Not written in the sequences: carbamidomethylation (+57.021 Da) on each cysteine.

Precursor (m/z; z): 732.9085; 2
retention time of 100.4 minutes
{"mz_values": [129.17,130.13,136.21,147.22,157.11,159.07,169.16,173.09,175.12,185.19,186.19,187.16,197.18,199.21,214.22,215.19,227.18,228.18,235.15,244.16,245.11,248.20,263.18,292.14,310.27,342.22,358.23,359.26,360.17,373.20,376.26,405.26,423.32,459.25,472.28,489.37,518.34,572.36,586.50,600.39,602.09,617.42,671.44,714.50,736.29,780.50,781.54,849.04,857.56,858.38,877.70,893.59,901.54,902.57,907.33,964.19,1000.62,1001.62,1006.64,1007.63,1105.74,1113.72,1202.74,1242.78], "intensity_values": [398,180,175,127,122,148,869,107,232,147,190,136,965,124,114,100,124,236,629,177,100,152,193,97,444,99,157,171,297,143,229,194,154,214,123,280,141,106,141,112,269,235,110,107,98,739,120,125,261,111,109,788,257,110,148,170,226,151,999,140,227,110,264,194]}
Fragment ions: y1-H2O at 129.17; imm. Y at 136.21; y1 at 147.22; a2 at 235.15; y2 at 248.20; b2 at 263.18; b3-H2O at 342.22; y3-H2O at 358.23; y3-NH3 at 359.26; b3 at 360.17; y3 at 376.26; b4 at 459.25; y4 at 489.37; b5 at 572.36; y5-NH3 at 600.39; y10(2+) at 602.09; y5 at 617.42; y6 at 780.50; y6 13C at 781.54; y7 at 893.59; y8 at 1006.64; y8 13C at 1007.63; y9 at 1105.74; y10 at 1202.74
Sequences that fit:
1. DFPVILYQIQTK [0.99]
Mods: none; Theoretical neutral mass: 1463.8024 Da; Precursor error: +0.0 ppm; Cleavages seen: 10 of 11; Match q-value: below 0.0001; Source protein: Proline--tRNA ligase (proS, A0QVM0); Residues: 129-140; Taxon: Mycolicibacterium smegmatis; Precursor neutral mass: 1463.802 Da

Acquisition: The sample material stems from Mycolicibacterium smegmatis. Sample conditions: material: whole cells; medium: Middlebrook 7H9; time: mid-exponential phase (OD600 0.8); genotype: wild type. The protease here was trypsin. Instrument for these spectra: Orbitrap Fusion. Low-resolution MS/MS; allow 0.5 m/z on fragment masses.